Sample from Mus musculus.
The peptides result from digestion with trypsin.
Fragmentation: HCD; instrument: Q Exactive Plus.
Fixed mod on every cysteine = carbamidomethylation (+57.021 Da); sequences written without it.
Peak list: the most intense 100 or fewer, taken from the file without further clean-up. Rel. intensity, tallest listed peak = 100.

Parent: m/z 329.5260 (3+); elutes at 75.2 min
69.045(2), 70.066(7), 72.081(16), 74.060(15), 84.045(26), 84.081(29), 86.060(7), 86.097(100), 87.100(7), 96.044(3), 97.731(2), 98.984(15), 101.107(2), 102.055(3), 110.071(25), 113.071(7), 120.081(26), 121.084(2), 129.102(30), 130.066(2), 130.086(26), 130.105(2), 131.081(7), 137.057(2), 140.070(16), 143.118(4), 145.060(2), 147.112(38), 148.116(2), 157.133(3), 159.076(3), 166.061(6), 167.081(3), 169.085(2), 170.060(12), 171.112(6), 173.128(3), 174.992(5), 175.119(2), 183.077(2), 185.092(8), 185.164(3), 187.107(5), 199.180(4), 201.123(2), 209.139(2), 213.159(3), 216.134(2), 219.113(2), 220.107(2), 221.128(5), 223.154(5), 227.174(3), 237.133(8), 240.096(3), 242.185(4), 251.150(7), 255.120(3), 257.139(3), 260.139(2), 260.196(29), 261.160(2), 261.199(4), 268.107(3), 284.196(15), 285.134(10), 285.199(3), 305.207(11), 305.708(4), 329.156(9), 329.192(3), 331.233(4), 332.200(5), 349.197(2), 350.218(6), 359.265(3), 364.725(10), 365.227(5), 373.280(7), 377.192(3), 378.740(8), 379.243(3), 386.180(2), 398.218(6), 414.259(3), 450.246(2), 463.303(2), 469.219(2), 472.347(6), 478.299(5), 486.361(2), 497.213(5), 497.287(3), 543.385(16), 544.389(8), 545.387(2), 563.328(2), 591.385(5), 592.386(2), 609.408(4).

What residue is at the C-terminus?
K (lysine).

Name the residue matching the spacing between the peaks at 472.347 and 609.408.
The match is histidine (H): gap 137.061, residue mass 137.059.

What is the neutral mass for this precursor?
M = (m/z − 1.00728) × 3 = 985.556 Da.

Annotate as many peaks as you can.
147.11: y1; 74.06: y1(2+); 260.20: y2; 359.27: y3; 472.35: y4; 609.41: y5; 305.21: y5(2+); 378.74: y6(2+); 129.10: y1-H2O; 130.09: y1-NH3; 242.19: y2-H2O; 497.21: b4-H2O; 102.06: a1; 185.16: internal LV-CO; 213.16: internal LV; 223.15: internal HL-CO; 251.15: internal HL; 257.14: internal FH-CO; 285.13: internal FH; 350.22: internal HLV; 386.18: internal TFH; 398.22: internal FHL; 463.30: internal HLVL; 497.29: internal FHLV; 72.08: Imm-V; 84.05: Imm-E-H2O; 84.08: Imm-K-NH3; 86.10: Imm-L/I; 101.11: Imm-K; 110.07: Imm-H; 120.08: Imm-F; 87.10: Imm-L/I 13C; 121.08: Imm-F 13C; 130.11: y1-H2O 13C; 148.12: y1 13C; 261.20: y2 13C; 305.71: y5(2+) 13C; 379.24: y6(2+) 13C

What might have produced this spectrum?
ETFHLVLK (confidence 99%)

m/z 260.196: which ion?
The signal at m/z 260.196 corresponds to y2, namely the last 2 residues (LK), charge 1+.

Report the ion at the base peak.
m/z 86.097 corresponds to Imm-L/I, i.e. the immonium ion of leucine or isoleucine.